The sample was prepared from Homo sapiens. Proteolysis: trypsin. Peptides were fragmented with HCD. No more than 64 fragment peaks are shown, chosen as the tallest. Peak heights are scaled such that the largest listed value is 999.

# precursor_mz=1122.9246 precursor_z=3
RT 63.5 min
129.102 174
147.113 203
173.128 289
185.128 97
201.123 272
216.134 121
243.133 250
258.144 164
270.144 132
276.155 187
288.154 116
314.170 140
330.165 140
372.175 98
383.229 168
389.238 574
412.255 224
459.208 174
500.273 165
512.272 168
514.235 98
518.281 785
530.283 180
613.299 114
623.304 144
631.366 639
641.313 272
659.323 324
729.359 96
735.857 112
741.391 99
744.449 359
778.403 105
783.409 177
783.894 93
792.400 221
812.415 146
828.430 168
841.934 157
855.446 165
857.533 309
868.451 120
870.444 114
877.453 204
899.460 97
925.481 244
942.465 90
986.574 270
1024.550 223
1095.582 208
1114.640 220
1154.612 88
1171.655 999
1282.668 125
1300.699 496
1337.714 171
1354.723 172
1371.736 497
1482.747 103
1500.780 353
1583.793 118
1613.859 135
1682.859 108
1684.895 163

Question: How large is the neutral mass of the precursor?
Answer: The value is 3365.752 Da, the product of (m/z − 1.00728) and 3.

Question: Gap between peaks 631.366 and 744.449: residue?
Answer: Measured gap 113.083 versus residue mass 113.084: a match to leucine or isoleucine (L/I).

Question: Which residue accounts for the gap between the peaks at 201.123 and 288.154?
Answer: The residue mass of serine (S) is 87.032, which matches the gap of 87.031.

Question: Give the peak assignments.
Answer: y1 +K at 147.11; y2 +E at 276.16; y3 +L at 389.24; y4 +E at 518.28; y5 +L at 631.37; y6 +L at 744.45; y7 +L at 857.53; y8 +E at 986.57; y9 +Q at 1114.64; y10 +G at 1171.66; y11 +E at 1300.70; y12 +A at 1371.74; y13 +E at 1500.78; y14 +L at 1613.86; y15 +A at 1684.90; y25²⁺ at 1354.72; b2 +TV at 201.12; b3 +S at 288.15; b5 +LE at 530.28; b6 +E at 659.32; b8 +PV at 855.45; b14²⁺ at 735.86; b15 +L at 1583.79; b15²⁺ at 792.40; b16 +V at 1682.86; b16²⁺ at 841.93; b17²⁺ +A at 877.45; y1-H2O at 129.10; y2-H2O at 258.14; y4-H2O at 500.27; b3-H2O at 270.14; b4-H2O at 383.23; b5-H2O at 512.27; b6-H2O at 641.31; b15-NH3²⁺ at 783.89; b17-H2O²⁺ at 868.45; b18-NH3²⁺ at 925.48; a2 at 173.13; internal AL at 185.13; internal SK at 216.13; internal LE at 243.13; internal ALE at 314.17; internal SLE at 330.17; internal LEE at 372.18; internal PVSK at 412.26; internal SLEE at 459.21; internal PDMGL at 514.24; internal PDMGLV at 613.30

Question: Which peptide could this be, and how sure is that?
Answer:
- TVSLEEPVSKPDMGLVALEAEGQELLLELEK	99%

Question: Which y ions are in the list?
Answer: y1, y2, y3, y4, y5, y6, y7, y8, y9, y10, y11, y12, y13, y14, y15 and y25.

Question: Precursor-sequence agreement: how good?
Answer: The expected m/z is 1122.9249, making the error -0.2 ppm.